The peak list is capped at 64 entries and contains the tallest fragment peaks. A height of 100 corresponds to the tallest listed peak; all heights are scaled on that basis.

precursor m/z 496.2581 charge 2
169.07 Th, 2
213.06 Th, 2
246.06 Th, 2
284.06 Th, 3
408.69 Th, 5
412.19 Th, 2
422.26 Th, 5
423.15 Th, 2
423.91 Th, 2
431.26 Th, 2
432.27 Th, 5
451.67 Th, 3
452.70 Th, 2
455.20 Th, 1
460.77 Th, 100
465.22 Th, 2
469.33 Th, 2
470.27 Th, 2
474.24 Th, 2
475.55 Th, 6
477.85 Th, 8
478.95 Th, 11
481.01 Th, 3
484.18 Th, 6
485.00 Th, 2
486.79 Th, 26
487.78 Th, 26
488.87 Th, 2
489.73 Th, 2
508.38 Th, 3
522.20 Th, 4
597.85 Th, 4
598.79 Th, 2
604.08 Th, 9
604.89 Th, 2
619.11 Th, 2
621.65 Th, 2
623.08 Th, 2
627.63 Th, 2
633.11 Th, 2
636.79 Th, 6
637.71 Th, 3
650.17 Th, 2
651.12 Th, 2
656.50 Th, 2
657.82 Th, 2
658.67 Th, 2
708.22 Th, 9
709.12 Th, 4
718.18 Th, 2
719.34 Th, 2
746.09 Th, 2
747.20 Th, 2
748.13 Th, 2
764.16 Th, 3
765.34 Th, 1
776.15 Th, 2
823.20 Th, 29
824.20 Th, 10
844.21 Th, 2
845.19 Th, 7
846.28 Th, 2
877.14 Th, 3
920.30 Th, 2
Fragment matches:
169.07,b2
284.06,b3
460.77,y8²⁺
486.79,p-H2O²⁺
522.20,y4
651.12,y5
708.22,y6
709.12,y6 iso1
718.18,a7
746.09,b7
747.20,b7 iso1
823.20,y7
824.20,y7 iso1
845.19,b8
846.28,b8 iso1
920.30,y8
Suggested sequence: APDGEYIVK
Estimated probability: 0.99
Modified residues: none; Calculated monoisotopic mass: 990.5022 Da; Explained intensity: 56%; Bond coverage: 7 of 8; Organism: Ceratopteris richardii; Residues whose order the peaks leave open: Y6-I7

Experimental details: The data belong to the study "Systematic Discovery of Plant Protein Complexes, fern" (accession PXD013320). The biological source of the sample is Ceratopteris richardii. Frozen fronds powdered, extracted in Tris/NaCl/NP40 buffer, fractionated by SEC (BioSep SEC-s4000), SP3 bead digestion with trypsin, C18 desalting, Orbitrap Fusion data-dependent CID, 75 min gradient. The sample: run type: fraction series; material: frond extract; extract: native extract, size exclusion chromatography. Enzymatic digestion was performed using trypsin. Instrument | Orbitrap Fusion. MS2 resolution: low (0.5 m/z tolerance).